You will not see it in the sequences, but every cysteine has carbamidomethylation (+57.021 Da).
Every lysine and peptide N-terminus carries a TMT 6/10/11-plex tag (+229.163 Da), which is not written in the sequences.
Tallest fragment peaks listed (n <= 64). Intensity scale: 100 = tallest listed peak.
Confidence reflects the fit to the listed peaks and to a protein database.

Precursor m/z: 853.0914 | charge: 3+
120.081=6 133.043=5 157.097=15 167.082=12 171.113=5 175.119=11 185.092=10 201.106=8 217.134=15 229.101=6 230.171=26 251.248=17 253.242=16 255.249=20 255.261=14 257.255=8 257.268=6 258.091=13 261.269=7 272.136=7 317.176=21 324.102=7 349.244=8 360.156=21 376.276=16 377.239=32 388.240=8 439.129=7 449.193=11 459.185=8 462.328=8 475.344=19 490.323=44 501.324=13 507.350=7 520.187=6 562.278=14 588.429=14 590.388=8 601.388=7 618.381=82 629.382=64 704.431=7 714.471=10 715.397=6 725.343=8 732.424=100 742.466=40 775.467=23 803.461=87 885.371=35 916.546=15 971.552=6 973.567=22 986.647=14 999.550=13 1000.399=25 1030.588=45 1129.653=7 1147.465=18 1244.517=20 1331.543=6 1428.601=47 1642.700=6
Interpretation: FLQNAIGGVPSPFDCYLCNR
Match confidence: firm, 99%
Modified residues: only the fixed ones
Chemical formula: C111[13C]4H174N29[15N]O32S2
Precursor mass error: +2.6 ppm
Intensity explained: 67%
Bonds covered: 18 of 19
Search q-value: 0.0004
Taxon: Cyprinodon variegatus
Measured neutral mass: 2556.252 Da
Order not shown by the fragments: C18-N19
Annotated peaks: 732.424 = b4+; 803.461 = b5+; 618.381 = b3+; 1428.601 = y11+; 1030.588 = b8+; 490.323 = b2+; 885.371 = y6+; 377.239 = b1+; 230.171 = intact tag; 1000.399 = y7+; 775.467 = a5+; 973.567 = b7+; 360.156 = internal PFD; 1244.517 = y9+; 1147.465 = y8+; 916.546 = b6+; 157.097 = internal GV; 562.278 = y4+; 167.082 = internal PS-H2O; 449.193 = y3+; 175.119 = y1+; 185.092 = internal PS; 349.244 = a1+; 725.343 = y5+; 590.388 = a3+; 462.328 = a2+; 439.129 = internal DCY; 704.431 = a4+; 272.136 = y2-NH3+; 1129.653 = b9+; 324.102 = internal CY; 1331.543 = y10+; 520.187 = internal PFDC; 715.397 = b4-NH3+; 120.081 = immonium F; 133.043 = immonium C(cam); 171.113 = internal IG

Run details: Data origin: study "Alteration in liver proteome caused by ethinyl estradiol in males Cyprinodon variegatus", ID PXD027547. Sample source (organism): Cyprinodon variegatus. Recorded for this sample: run type: fraction series; material: liver; sex: male; TMT mix: 5 ethinyl estradiol 100 ng/L pools and 5 solvent control (DMSO) pools; time: 7 days exposure. The protease here was trypsin. The mass spectrometer was LTQ Orbitrap Elite.